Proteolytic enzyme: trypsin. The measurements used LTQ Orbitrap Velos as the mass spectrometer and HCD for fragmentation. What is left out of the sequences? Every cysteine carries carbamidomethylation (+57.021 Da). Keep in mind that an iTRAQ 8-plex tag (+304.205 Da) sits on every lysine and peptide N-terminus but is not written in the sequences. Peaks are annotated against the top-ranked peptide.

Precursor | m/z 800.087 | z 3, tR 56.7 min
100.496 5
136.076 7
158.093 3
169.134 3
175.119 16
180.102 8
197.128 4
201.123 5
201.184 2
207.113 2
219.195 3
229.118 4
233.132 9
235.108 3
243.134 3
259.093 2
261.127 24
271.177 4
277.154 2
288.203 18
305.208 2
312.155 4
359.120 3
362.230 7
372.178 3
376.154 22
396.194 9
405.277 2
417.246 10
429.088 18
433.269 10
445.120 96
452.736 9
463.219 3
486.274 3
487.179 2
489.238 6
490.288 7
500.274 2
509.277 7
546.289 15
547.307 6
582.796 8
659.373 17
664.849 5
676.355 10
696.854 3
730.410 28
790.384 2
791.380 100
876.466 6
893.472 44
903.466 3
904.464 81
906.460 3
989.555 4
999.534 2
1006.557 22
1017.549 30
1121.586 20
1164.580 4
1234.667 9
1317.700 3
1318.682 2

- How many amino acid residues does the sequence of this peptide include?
  19 residues long.

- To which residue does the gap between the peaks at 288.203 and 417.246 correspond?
  The gap is 129.043, which matches glutamate (E), residue mass 129.043.

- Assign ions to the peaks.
  m/z 175.119: y1
m/z 288.203: y2
m/z 417.246: y3
m/z 546.289: y4
m/z 659.373: y5
m/z 730.410: y6
m/z 893.472: y7
m/z 1006.557: y8
m/z 1121.586: y9
m/z 1234.667: y10
m/z 362.230: b1
m/z 433.269: b2
m/z 490.288: b3
m/z 547.307: b4
m/z 676.355: b5
m/z 791.380: b6
m/z 904.464: b7
m/z 1017.549: b8
m/z 1164.580: b9
m/z 158.093: y1-NH3
m/z 271.177: y2-NH3
m/z 1317.700: y11-CH4SO
m/z 999.534: b8-H2O
m/z 405.277: a2
m/z 876.466: a7
m/z 989.555: a8
m/z 201.123: int. DL-CO
m/z 207.113: int. YA-CO
m/z 229.118: int. DL
m/z 233.132: int. IM[+15.9949]-CO
m/z 235.108: int. YA
m/z 243.134: int. IE
m/z 259.093: int. EE
m/z 261.127: int. IM[+15.9949]
m/z 277.154: int. IY
m/z 359.120: int. GGED
m/z 372.178: int. IEE
m/z 376.154: int. M[+15.9949]LD
m/z 463.219: int. DIYA
m/z 489.238: int. DLIM[+15.9949]
m/z 136.076: imm(Y)
m/z 305.208: whole tag
m/z 1318.682: y11-CH4SO M+1

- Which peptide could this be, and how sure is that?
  {"GAGGEDLIM[+15.9949]LDIYAIEELR": 0.99}

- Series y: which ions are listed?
  y1, y2, y3, y4, y5, y6, y7, y8, y9 and y10.